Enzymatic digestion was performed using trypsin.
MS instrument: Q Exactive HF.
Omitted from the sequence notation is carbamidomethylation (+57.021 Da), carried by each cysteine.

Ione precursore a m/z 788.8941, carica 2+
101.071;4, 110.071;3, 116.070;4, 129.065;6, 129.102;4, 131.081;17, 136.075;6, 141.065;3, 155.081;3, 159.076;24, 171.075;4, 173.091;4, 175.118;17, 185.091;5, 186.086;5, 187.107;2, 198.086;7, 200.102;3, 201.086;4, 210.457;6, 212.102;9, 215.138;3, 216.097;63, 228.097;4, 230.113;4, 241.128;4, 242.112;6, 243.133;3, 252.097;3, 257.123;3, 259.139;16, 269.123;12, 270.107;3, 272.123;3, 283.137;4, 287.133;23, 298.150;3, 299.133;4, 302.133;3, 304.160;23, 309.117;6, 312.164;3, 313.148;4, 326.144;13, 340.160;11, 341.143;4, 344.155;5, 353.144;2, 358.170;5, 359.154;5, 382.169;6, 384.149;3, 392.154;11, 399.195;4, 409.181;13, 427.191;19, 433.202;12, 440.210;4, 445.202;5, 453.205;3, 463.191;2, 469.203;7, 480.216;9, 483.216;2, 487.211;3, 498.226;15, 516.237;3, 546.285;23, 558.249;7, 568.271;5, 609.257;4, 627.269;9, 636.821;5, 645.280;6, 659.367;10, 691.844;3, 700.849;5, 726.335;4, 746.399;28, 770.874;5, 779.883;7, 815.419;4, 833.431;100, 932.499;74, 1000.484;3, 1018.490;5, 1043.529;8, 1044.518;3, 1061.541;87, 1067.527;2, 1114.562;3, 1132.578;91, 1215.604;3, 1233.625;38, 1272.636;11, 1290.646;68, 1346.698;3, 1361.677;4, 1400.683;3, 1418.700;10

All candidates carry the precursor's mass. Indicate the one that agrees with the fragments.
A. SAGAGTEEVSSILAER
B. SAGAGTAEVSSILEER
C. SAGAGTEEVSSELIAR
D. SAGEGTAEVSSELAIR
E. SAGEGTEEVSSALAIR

B, i.e. SAGAGTAEVSSILEER. The b and y ions that match come to 12 for A, 21 for B, 11 for C, 5 for D and 5 for E.

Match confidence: 99%
Identified fragments: 175.12 = y1+ +R | 304.16 = y2+ +E | 433.20 = y3+ +E | 546.29 = y4+ +L | 659.37 = y5+ +I | 746.40 = y6+ +S | 833.43 = y7+ +S | 932.50 = y8+ +V | 1061.54 = y9+ +E | 1132.58 = y10+ +A | 1233.63 = y11+ +T | 1290.65 = y12+ +G | 1361.68 = y13+ +A | 1418.70 = y14+ +G | 159.08 = b2+ +SA | 216.10 = b3+ +G | 287.13 = b4+ +A | 344.16 = b5+ +G | 445.20 = b6+ +T | 516.24 = b7+ +A | 645.28 = b8+ +E | 815.42 = y7-H2O+ | 1043.53 = y9-H2O+ | 1044.52 = y9-NH3+ | 1114.56 = y10-H2O+ | 1215.60 = y11-H2O+ | 1272.64 = y12-H2O+ | 636.82 = y12-H2O++ | 1400.68 = y14-H2O+ | 700.85 = y14-H2O++ | 141.07 = b2-H2O+ | 198.09 = b3-H2O+ | 269.12 = b4-H2O+ | 326.14 = b5-H2O+ | 427.19 = b6-H2O+ | 498.23 = b7-H2O+ | 627.27 = b8-H2O+ | 726.34 = b9-H2O+ | 131.08 = a2+ | 259.14 = a4+ | 779.88 = precursor-H2O++ | 101.07 = int(AG-CO) | 129.07 = int(AG) | 155.08 = int(TA-H2O) | 173.09 = int(TA) | 186.09 = int(GAG) | 187.11 = int(VS) | 200.10 = int(AGA) | 201.09 = int(AE) | 212.10 = int(AGT-H2O) | 215.14 = int(LE-CO) | 230.11 = int(AGT) | 243.13 = int(LE) | 257.12 = int(AGAG) | 302.13 = int(TAE) | 359.15 = int(GTAE)